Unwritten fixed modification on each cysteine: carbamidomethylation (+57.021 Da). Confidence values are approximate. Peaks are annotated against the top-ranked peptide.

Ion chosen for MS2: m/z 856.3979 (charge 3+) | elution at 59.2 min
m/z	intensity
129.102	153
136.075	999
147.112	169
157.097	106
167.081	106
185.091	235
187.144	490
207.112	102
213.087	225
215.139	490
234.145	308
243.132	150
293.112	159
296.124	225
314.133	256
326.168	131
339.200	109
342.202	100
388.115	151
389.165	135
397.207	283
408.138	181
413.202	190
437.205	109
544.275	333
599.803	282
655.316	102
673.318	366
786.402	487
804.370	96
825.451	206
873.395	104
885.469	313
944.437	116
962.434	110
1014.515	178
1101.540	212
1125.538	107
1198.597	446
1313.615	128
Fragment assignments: 129.10 y1-H2O, 136.08 immonium Y, 147.11 y1, 157.10 int. PS-CO, 167.08 int. PS-H2O, 185.09 int. PS, 187.14 a2, 213.09 int. DP, 215.14 b2, 234.15 y2, 243.13 int. IE, 293.11 int. YE, 296.12 int. PSE-H2O, 314.13 int. PSE, 342.20 int. EVI, 397.21 y3, 408.14 int. YED, 413.20 int. PSEV, 544.28 y4, 599.80 y10^2+, 673.32 y5, 786.40 y6, 804.37 b7, 873.40 b8-H2O, 885.47 y7, 944.44 b9-H2O, 1014.52 y8, 1101.54 y9, 1198.60 y10, 1313.62 y11
What it could be:
1. TLIEEM[+15.9949]ASAYEDPSEVIEFYSK [0.99]
PTMs: oxidation on M6 | Chemical formula: C114H171N23O42S | Mass error: +1.8 ppm | Precursor neutral mass: 2566.172 Da | Order not shown by the fragments: T1-L2, I3-A7, S8-E11

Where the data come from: The digest was prepared with trypsin. Run on Q Exactive, fragmented with HCD.